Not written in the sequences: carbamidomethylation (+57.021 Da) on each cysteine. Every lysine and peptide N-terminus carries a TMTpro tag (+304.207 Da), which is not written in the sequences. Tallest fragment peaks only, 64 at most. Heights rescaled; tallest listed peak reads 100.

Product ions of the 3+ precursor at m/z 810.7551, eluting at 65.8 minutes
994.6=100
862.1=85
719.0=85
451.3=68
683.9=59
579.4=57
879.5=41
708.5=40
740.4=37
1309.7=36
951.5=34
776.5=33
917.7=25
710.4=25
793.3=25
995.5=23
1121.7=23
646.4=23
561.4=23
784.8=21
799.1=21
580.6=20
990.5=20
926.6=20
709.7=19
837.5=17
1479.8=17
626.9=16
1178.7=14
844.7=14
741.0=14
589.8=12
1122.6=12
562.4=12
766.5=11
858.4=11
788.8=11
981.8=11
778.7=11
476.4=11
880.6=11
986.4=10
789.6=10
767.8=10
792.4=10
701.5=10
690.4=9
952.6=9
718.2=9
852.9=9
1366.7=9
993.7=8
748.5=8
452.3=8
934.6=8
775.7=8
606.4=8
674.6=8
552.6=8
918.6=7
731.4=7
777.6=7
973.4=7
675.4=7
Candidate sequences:
- LTSCIDPSMGLNEEQK (99%)
Mods: only the fixed ones; Chemical formula: C90[13C]14H174N22[15N]4O35S2; Monoisotopic mass: 2429.2427 Da; Mass error: +0.3 ppm; Explained intensity: 73%; Backbone bonds with an ion: 12 of 15; From protein: Isobutyryl-CoA dehydrogenase, mitochondrial (ACAD8, Q9UKU7); Organism: Homo sapiens; Order not shown by the fragments: L1-S3, P7-S8
Ions assigned:
994.6=100 b6
862.1=85 b13++
719.0=85 y10++
451.3=68 y1
683.9=59 b10++
579.4=57 y2
879.5=41 b5
708.5=40 y3
740.4=37 b11++
1309.7=36 b9
951.5=34 y5
776.5=33 y11++
917.7=25 none
710.4=25 none
793.3=25 none
995.5=23 b6 iso1
1121.7=23 y7
646.4=23 b9-H2O++
561.4=23 y2-H2O or y7++
784.8=21 none
799.1=21 none
580.6=20 none
990.5=20 b15++
926.6=20 b14++
709.7=19 none
837.5=17 y4
1479.8=17 b11
626.9=16 y8++
1178.7=14 b8
844.7=14 none
741.0=14 none
589.8=12 b8++
1122.6=12 y7 iso1
562.4=12 none
766.5=11 b4
858.4=11 none
788.8=11 none
981.8=11 none
778.7=11 none
476.4=11 y5++
880.6=11 b5 iso1
986.4=10 none
789.6=10 none
767.8=10 none
792.4=10 none
701.5=10 none
690.4=9 y3-H2O
952.6=9 y5 iso1
718.2=9 none
852.9=9 none
1366.7=9 b10
993.7=8 none
748.5=8 b4-H2O
452.3=8 y1 iso1
934.6=8 none
775.7=8 none
606.4=8 b3
674.6=8 none
552.6=8 none
918.6=7 none
731.4=7 b11-H2O++
777.6=7 none
973.4=7 none
675.4=7 none

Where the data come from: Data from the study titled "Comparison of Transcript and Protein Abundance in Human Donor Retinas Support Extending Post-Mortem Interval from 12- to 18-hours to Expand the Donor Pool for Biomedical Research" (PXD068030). Taxon: Homo sapiens. Recorded for this sample: material: retina (macular punch inferior to fovea); mixed in multiplex: post-mortem interval 12 h and 18 h, 7 donors; fraction: high pH fraction 27% acetonitrile. Digestion protease: trypsin. Setup: Orbitrap Eclipse, CID. MS2 resolution: low (0.5 m/z tolerance).